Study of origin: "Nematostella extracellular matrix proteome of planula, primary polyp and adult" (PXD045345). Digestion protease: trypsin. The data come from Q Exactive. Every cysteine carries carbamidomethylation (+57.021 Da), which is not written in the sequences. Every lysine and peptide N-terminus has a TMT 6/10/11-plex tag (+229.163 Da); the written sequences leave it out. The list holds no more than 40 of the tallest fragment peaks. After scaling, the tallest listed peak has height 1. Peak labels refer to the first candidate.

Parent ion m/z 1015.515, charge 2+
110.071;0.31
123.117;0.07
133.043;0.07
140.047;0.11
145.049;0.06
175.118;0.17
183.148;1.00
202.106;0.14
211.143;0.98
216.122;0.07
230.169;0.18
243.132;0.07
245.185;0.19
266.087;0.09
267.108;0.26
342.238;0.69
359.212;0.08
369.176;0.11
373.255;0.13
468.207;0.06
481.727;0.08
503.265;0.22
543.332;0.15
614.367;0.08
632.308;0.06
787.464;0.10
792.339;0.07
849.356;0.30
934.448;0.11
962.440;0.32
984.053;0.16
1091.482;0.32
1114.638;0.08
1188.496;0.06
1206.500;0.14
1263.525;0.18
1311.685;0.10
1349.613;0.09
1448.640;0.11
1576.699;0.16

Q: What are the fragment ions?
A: 245.19 = y(2) | 342.24 = y(3) | 503.27 = b(3) | 632.31 = b(4) | 792.34 = b(5) | 849.36 = b(6) | 962.44 = b(7) | 1091.48 = b(8) | 1206.50 = b(9) | 1263.53 = b(10) | 1188.50 = b(9)-H2O | 934.45 = a(7) | 133.04 = Imm-C(cam) | 230.17 = cleaved tag

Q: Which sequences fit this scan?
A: GTDECGIEDGLAAGLPLL
Assignment confidence: 99%
Competing matches: none in contention

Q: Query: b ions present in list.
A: b3, b4, b5, b6, b7, b8, b9 and b10.